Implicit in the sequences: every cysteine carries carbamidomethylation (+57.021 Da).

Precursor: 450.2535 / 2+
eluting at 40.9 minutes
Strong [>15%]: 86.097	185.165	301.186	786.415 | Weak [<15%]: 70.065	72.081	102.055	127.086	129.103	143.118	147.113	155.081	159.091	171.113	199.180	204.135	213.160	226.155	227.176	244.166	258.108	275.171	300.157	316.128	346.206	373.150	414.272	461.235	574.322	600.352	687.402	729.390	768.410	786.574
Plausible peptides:
1. LGEWLGPK: 99%
Calculated mass: 898.4913 Da | Error: +1.3 ppm | Intensity explained: 76% | Bonds covered: 7 of 7 | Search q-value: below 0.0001 | Protein: Importin N-terminal domain-containing protein (SMACR_04697, A0A8S8ZN91)
Ions assigned: [(86.097, "imm(L/I)"), (786.415, "y7"), (301.186, "y3"), (171.113, "b2"), (600.352, "y5"), (729.390, "y6"), (244.166, "y2"), (414.272, "y4"), (143.118, "a2"), (159.091, "imm(W)"), (102.055, "imm(E)"), (373.150, "int(GEW)"), (129.103, "y1-H2O"), (768.410, "y7-H2O"), (147.113, "y1"), (226.155, "y2-H2O"), (70.065, "imm(P)"), (300.157, "b3"), (155.081, "int(GP)"), (316.128, "int(EW)"), (127.086, "int(GP-CO)")]

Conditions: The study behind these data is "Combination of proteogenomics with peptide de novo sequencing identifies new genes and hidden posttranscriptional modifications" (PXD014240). Sample: Sordaria macrospora. Conditions of this sample: strain: R19027 (wild type); genotype: wild type; genome: PRJNA391581; material: mycelium; time: 7 days; medium: BMM liquid medium; method: trypsin digestion, pH 8. Proteolytic enzyme: trypsin.